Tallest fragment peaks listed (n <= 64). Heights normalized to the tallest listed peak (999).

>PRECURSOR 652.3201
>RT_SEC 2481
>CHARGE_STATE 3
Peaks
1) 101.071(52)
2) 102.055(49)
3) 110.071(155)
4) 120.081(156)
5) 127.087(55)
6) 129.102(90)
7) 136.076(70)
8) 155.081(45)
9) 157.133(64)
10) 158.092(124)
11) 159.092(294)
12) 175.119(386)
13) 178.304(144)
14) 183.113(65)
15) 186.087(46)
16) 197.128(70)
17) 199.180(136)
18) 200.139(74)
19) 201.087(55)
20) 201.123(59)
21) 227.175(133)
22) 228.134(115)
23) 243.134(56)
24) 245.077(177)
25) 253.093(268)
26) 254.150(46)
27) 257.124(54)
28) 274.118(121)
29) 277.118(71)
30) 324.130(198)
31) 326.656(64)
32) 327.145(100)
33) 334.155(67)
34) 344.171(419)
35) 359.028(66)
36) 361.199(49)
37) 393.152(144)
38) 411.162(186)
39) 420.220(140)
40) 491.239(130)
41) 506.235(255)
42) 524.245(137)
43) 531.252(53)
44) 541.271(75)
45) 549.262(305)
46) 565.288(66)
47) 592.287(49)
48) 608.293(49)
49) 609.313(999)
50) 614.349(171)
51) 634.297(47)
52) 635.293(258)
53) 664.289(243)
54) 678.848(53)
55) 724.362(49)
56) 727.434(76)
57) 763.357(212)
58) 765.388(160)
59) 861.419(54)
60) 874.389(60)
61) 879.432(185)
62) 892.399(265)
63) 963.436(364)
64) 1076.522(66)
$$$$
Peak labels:
| m/z | ion |
|---|---|
| 101.071 | imm Q |
| 102.055 | imm E |
| 110.071 | imm H |
| 158.092 | y1-NH3 |
| 175.119 | y1 |
| 183.113 | internal-SI-H2O |
| 200.139 | internal-IN-CO |
| 201.087 | internal-AE |
| 201.123 | internal-SI |
| 228.134 | internal-IN |
| 245.077 | internal-DE |
| 253.093 | b2 |
| 324.130 | b3 |
| 326.656 | b6^2 |
| 393.152 | b4-H2O |
| 411.162 | b4 |
| 420.220 | y4 |
| 506.235 | b5-H2O |
| 524.245 | b5 |
| 531.252 | y5-H2O |
| 549.262 | y5 |
| 634.297 | b6-H2O |
| 664.289 | y6 |
| 763.357 | y7 |
| 765.388 | b7 |
| 861.419 | b8-H2O |
| 874.389 | y8-H2O |
| 879.432 | b8 |
| 892.399 | y8 |
| 963.436 | y9 |
| 1076.522 | y10 |
Top candidate: DHASIQINIAEVDESTGR (0.99)
Mods: none | Cleavages seen: 14 of 17 | Order taken from the database: D1-H2, S15-G17

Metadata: Derived from Scylla paramamosain. enzyme=trypsin. The fragmentation method was HCD, and the measurements were made on Orbitrap Fusion Lumos.